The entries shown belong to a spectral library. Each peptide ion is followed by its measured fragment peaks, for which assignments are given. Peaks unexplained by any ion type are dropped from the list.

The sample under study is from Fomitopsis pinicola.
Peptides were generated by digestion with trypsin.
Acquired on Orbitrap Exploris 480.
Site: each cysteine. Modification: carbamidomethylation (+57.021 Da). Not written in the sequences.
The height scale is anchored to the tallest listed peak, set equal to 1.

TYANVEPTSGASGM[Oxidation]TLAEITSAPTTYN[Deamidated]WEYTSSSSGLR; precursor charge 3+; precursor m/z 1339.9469
(171.113,0.08)[internal GL] (175.119,0.11)[y1] (199.108,0.08)[internal PT] (201.086,0.12)[internal AE] (215.138,0.08)[internal TL] (237.124,0.19)[a2] (265.119,0.15)[b2] (336.155,0.09)[b3]
(345.224,0.08)[y3] (432.255,0.11)[y4] (450.199,0.15)[b4] (519.290,0.10)[y5] (531.255,0.07)[b5-H2O] (532.243,0.18)[b5-NH3] (549.268,0.30)[b5] (578.247,0.23)[internal PTTYN[Deamidated]]
(606.320,0.14)[y6] (660.301,0.17)[b6-H2O] (661.280,0.27)[b6-NH3] (678.310,0.48)[b6] (693.351,0.20)[y7] (794.392,0.34)[y8] (916.410,0.10)[y16-H2O(2+)] (925.409,0.32)[y16(2+)]
(957.461,0.50)[y9] (960.934,0.08)[y17(2+)] (1086.497,0.31)[y10] (1091.509,0.12)[b11] (1272.579,0.34)[y11] (1387.610,0.32)[y12] (1550.690,0.24)[y13] (1651.712,0.15)[y14]
(1832.814,0.10)[y16-NH3] (1849.829,1.00)[y16] (1920.876,0.11)[y17] (2007.890,0.17)[y18] (2108.949,0.11)[y19]
ID confidence: almost certain, 98%

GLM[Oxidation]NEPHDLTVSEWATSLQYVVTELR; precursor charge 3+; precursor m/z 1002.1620
(136.075,0.81)[Y immonium] (159.092,1.00)[W immonium] (173.129,0.16)[internal TV-CO] (175.119,0.40)[y1] (201.124,0.28)[internal TV] (215.139,0.19)[internal LT] (217.081,0.15)[internal SE] (242.149,0.79)[internal LQ]
(288.204,0.33)[y2] (518.291,0.30)[y4] (617.358,0.40)[y5] (716.427,0.38)[y6] (804.373,0.15)[b14-H2O(2+)] (848.898,0.17)[b15(2+)] (879.495,0.74)[y7] (1007.554,0.94)[y8]
(1039.559,0.18)[y18-NH3(2+)] (1106.510,0.19)[b10-H2O] (1120.634,0.43)[y9] (1207.686,0.52)[y10] (1223.594,0.20)[b11] (1293.585,0.14)[b12-NH3] (1308.712,0.48)[y11] (1379.743,0.30)[y12]
(1439.651,0.30)[b13]
ID confidence: almost certain, 98%